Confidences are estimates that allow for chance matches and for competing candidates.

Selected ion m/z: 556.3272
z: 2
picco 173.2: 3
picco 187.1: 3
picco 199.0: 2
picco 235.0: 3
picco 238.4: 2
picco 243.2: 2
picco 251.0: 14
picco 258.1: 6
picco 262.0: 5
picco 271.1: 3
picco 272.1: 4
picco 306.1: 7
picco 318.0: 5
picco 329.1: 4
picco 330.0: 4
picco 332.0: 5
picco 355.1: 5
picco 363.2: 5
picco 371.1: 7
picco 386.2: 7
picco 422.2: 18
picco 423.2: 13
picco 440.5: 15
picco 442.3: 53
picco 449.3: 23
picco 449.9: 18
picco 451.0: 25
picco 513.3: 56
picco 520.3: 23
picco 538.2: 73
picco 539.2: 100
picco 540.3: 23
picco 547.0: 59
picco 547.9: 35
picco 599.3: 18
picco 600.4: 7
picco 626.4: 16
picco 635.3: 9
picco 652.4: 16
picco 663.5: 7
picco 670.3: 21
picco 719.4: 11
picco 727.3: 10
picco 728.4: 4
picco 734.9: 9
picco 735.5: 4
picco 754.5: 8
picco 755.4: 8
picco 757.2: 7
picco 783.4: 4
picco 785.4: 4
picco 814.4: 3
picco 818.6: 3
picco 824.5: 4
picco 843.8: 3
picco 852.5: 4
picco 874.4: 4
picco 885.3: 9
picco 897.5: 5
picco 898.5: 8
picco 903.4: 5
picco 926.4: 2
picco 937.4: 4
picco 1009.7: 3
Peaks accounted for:
442.3  y4
513.3  y5 +A
626.4  y6 +L
754.5  y7 +Q
897.5  y8 +E(me)
449.3  y8 2+
599.3  b5
670.3  b6 +A
727.3  b7 +G
824.5  b8 +P
937.4  b9 +L
652.4  b6-H2O
187.1  a2
547.0  p-H2O 2+
600.4  b5 13C
728.4  b7 13C
Peptide matches:
#1 LTE(me)QLAGPLR (highly likely)
Bond coverage: 8 of 9 | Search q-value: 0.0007 | Protein match: Exosome RNA helicase MTR4 (MTREX, P42285) | Protein positions: 924-933 | Species: Homo sapiens | Observed mass: 1110.640 Da | Order not shown by the fragments: L1-T2

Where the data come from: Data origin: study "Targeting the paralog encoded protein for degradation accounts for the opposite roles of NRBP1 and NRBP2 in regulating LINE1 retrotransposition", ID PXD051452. The sample derives from Homo sapiens. Sample details: strain: MCF-7; material: cells; extract: immunoprecipitate, in-gel trypsin digest. Digestion was done with trypsin. Fragments were measured at unit resolution, so match them within 0.5 m/z.